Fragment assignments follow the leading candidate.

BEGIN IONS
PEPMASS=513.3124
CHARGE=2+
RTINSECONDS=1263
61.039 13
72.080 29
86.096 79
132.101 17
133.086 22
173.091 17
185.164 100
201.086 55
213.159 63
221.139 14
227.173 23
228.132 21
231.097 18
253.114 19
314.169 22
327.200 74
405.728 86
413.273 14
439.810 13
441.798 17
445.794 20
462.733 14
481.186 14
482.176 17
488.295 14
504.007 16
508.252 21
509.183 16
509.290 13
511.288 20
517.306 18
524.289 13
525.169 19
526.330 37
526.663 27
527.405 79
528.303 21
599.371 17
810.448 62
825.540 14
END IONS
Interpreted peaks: 599.371 (y5); 825.540 (y7); 413.273 (y7++); 201.086 (b2); 314.169 (b3); 173.091 (a2); 86.096 (immonium L/I)
Proposed sequence: AELLLEPLK (more likely than not, 80%)

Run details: Peptides were produced with trypsin as the protease. Precursors were fragmented using CID.